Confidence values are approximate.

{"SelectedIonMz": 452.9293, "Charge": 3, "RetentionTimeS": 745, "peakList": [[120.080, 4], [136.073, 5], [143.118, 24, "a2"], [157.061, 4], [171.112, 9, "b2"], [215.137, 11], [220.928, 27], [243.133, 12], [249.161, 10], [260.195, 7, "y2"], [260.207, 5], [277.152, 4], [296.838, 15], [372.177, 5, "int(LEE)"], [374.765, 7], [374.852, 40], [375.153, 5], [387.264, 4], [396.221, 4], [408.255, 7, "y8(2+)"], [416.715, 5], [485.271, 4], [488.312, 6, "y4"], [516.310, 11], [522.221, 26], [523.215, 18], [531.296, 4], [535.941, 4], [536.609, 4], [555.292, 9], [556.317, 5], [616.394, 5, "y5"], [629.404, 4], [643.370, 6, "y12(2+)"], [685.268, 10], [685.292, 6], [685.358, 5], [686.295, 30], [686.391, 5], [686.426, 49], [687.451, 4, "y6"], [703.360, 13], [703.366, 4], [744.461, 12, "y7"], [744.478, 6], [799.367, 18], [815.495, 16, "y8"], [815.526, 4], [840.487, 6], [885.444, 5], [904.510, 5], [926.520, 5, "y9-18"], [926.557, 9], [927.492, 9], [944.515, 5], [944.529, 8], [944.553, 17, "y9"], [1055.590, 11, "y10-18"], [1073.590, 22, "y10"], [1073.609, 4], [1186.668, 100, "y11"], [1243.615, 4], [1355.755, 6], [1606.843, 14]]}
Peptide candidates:
1) AVLEEAGAKVELK (99%)
Mods: none
Monoisotopic mass: 1355.7660 Da
Precursor error: +0.0 ppm
Matched intensity: 35%
Cleavages seen: 10 of 12
Neutral mass: 1355.766 Da

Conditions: The digesting enzyme was trypsin. Spectra from Q Exactive HF.